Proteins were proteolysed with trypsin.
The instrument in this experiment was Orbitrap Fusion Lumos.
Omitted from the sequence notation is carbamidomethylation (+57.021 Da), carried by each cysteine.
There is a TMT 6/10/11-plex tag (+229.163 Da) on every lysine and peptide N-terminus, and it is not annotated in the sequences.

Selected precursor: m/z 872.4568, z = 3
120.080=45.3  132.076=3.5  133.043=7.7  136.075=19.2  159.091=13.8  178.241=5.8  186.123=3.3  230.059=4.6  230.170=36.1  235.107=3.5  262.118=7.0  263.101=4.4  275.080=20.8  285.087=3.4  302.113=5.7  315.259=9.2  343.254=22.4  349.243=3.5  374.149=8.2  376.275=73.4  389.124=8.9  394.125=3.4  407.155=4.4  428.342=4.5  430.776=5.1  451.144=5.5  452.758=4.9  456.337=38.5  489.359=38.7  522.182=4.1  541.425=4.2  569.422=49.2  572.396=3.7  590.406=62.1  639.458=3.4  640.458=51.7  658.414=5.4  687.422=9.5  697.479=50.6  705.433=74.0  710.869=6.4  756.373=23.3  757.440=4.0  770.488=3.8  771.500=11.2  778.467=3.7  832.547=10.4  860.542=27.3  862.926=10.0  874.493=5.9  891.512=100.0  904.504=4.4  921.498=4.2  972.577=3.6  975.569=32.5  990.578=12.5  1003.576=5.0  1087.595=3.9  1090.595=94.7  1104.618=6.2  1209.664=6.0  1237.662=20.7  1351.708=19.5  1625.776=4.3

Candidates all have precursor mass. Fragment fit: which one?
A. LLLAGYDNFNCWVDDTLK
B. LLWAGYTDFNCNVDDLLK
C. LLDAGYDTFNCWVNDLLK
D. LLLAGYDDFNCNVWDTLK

Selected: D, LLLAGYDDFNCNVWDTLK. b and y ions matched to peaks: 11 for A, 5 for B, 4 for C and 18 for D.

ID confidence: 99%
Annotated peaks: 120.080 immonium F, 133.043 immonium C(cam), 136.075 immonium Y, 159.091 immonium W, 230.170 intact tag, 235.107 int DF-CO, 262.118 int FN, 263.101 int DF, 275.080 int NC, 302.113 int WD, 315.259 a1, 343.254 b1, 374.149 int CNV, 376.275 y1, 389.124 int NCN, 394.125 int YDD, 407.155 int AGYD, 428.342 a2, 451.144 int GYDD, 456.337 b2, 489.359 y2, 541.425 a3, 569.422 b3, 572.396 y3-H2O, 590.406 y3, 640.458 b4, 687.422 y4-H2O, 697.479 b5, 705.433 y4, 832.547 a6, 860.542 b6, 874.493 y5-NH3, 891.512 y5, 972.577 y6-H2O, 975.569 b7, 990.578 y6, 1087.595 y7-NH3, 1090.595 b8, 1104.618 y7, 1209.664 a9, 1237.662 b9, 1351.708 b10, 1625.776 b12
Further peaks fit a co-eluting peptide: NVVSQFVSSMSASADVLAMSK/3 at m/z 872.80, with 757.440 b5, 778.467 y5, 904.504 b6, 1003.576 b7